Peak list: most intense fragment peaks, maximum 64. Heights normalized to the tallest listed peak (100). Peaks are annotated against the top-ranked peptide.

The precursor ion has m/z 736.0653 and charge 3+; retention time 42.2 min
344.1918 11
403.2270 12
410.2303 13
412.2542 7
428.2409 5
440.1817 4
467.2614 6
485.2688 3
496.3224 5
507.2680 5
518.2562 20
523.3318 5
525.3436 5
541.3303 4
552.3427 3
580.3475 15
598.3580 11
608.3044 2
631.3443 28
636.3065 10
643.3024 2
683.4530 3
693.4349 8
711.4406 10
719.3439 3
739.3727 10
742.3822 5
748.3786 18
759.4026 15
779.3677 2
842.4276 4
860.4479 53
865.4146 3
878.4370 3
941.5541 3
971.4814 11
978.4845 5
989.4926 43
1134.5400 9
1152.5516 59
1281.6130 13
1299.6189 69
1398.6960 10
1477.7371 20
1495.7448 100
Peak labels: y4 at 403.2270, y5 +D at 518.2562, y6 +I at 631.3443, y7 +Q at 759.4026, y8 +T at 860.4479, y9 +E at 989.4926, y10 +Y at 1152.5516, y11 +F at 1299.6189, y12 +V at 1398.6960, y13 +P at 1495.7448, y13++ at 748.3786, b6 at 541.3303, b7 +G at 598.3580, b8 +I at 711.4406, y7-NH3 at 742.3822, y8-H2O at 842.4276, y9-H2O at 971.4814, y10-H2O at 1134.5400, y11-H2O at 1281.6130, y13-H2O at 1477.7371, y13-H2O++ at 739.3727, b6-H2O at 523.3318, b7-H2O at 580.3475, b8-H2O at 693.4349, int FYE at 440.1817, int PVFYE at 636.3065
Best candidate: SVALGIGIPVFYETQIDNAAK [99%]
Backbone bonds with an ion: 12 of 20
Specificity: one end was not made by the enzyme
Order not shown by the fragments: S1-I6, N18-K21

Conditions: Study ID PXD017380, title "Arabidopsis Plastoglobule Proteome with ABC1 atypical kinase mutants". The sample material stems from Arabidopsis thaliana. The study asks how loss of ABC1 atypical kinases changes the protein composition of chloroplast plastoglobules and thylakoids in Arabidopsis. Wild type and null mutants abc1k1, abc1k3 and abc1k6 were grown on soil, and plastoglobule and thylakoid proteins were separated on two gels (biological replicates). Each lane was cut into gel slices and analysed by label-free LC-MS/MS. The sample: strain: Col-0; time: 2.5 weeks growth; medium: soil, 16 hour photoperiod. The protease used was trypsin. Measured on Q Exactive.